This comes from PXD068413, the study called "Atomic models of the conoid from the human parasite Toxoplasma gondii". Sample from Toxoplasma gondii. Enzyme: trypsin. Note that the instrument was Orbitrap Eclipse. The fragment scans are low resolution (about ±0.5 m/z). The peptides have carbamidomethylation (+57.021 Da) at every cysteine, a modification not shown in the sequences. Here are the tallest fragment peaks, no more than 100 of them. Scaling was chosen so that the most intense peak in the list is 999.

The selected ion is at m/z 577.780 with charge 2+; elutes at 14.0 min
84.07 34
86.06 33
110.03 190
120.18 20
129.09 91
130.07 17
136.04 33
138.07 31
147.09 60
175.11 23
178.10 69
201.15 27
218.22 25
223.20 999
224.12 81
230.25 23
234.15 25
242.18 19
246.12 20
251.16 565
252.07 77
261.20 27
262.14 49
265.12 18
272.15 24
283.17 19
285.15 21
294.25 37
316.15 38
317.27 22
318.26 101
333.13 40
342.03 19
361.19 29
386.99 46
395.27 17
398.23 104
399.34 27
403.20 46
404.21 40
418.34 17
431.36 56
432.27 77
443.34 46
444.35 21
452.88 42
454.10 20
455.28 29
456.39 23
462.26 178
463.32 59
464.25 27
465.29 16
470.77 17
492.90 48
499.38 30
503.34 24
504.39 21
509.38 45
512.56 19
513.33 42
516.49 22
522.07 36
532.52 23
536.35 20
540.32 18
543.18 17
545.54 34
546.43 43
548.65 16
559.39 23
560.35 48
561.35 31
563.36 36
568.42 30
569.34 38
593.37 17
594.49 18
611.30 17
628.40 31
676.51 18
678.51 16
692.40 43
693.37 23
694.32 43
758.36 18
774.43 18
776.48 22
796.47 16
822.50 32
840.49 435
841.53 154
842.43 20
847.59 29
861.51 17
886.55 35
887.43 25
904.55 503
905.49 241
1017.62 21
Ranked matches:
- HIPDETPAM[+15.9949]K [very high, 99%]
Theoretical neutral mass: 1153.5438 Da | Share of listed intensity explained: 45% | Backbone bonds with an ion: 6 of 9 | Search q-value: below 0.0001 | Species: Toxoplasma gondii | Measured neutral mass: 1153.545 Da
Fragment matches:
223.20	a2
251.16	b2
904.55	y8
905.49	y8 M+1
462.26	y4
129.09	y1-18
147.09	y1
692.40	y6
294.25	y2
563.36	y5
86.06	Imm-L/I
693.37	b6